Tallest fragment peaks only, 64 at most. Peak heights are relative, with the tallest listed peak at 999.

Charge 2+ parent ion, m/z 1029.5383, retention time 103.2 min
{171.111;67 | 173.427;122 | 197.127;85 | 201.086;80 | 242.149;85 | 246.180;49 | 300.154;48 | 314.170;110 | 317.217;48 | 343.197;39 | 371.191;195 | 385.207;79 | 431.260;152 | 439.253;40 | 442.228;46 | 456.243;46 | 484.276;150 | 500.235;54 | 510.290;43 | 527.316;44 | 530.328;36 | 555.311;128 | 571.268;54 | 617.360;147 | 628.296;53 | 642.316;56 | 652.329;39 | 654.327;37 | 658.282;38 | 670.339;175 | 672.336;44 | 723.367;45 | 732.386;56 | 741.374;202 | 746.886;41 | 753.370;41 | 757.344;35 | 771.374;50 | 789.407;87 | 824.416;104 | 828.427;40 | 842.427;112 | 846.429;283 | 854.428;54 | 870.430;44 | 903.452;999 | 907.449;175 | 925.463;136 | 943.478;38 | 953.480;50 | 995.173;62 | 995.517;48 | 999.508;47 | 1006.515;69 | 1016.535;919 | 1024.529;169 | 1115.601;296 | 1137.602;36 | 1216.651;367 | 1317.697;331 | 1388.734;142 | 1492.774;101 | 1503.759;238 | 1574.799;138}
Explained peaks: 246.180 [y_2 +VK], 317.217 [y_3 +A], 431.260 [y_4 +N], 530.328 [y_5 +V], 617.360 [y_6 +S], 732.386 [y_7 +D], 789.407 [y_8 +G], 846.429 [y_9 +G], 903.452 [y_10 +G], 1016.535 [y_11 +I], 1115.601 [y_12 +V], 1216.651 [y_13 +T], 1317.697 [y_14 +T], 1388.734 [y_15 +A], 1503.759 [y_16 +D], 1574.799 [y_17 +A], 171.111 [b_2 +AV], 242.149 [b_3 +A], 371.191 [b_4 +E], 484.276 [b_5 +L], 555.311 [b_6 +A], 670.339 [b_7 +D], 741.374 [b_8 +A], 842.427 [b_9 +T], 943.478 [b_10 +T], 999.508 [y_11-NH3], 652.329 [b_7-H2O], 723.367 [b_8-H2O], 824.416 [b_9-H2O], 925.463 [b_10-H2O], 1024.529 [b_11-H2O], 1137.602 [b_12-H2O], 343.197 [a_4], 527.316 [a_6], 201.086 [int AE], 300.154 [int VAE], 314.170 [int AEL], 385.207 [int AELA]
Proposed peptides: {"AVAELADATTVIGGGDSVNAVK": "secure"}
Modified residues: none
Molecular formula: C87H148N24O33
Precursor mass error: -1.0 ppm
Share of listed intensity explained: 81%
Bond coverage: 19 of 21
Protein match: Phosphoglycerate kinase (pgk, C0CYP0)
Protein positions: 348-369
Species: [Clostridium] asparagiforme
Order taken from the database: A1-V2, V21-K22

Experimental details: Sample conditions: material: cell lysate; treatment: vehicle (DMSO); time: 4 h. Peptides were generated by digestion with trypsin. MS instrument: Orbitrap Fusion.